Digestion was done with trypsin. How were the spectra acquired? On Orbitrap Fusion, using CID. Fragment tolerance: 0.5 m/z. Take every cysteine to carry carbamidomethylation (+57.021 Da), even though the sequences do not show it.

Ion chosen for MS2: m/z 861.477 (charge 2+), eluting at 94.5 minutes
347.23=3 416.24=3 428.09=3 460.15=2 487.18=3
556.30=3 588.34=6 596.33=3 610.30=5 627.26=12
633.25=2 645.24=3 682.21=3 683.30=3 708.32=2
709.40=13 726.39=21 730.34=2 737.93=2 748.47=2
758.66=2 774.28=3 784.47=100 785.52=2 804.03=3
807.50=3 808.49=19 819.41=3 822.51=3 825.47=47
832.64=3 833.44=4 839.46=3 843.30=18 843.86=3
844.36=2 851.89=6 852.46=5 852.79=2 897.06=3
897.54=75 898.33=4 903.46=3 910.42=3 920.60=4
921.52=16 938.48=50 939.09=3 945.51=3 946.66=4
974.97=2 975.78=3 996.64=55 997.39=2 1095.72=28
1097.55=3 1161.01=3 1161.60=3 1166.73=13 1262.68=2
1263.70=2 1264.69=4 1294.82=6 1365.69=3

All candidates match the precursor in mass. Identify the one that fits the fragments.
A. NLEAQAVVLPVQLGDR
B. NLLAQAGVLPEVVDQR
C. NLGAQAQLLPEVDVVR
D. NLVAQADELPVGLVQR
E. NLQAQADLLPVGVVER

NLEAQAVVLPVQLGDR, labeled A. Match counts for b and y ions: 19 for A, 2 for B, 2 for C, 1 for D and 1 for E.

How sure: 0.99
Fragment matches:
y3	347.23
y4	460.15
y5	588.34
y7	784.47
y8	897.54
y9	996.64
y10	1095.72
y11	1166.73
y12	1294.82
b5	556.30
b6	627.26
b7	726.39
b8	825.47
b9	938.48
b12	1262.68
b6-NH3	610.30
b7-H2O	708.32
b7-NH3	709.40
b8-H2O	807.50
b8-NH3	808.49
b9-H2O	920.60
b9-NH3	921.52
prec-H2O^2	852.46
y7+i	785.52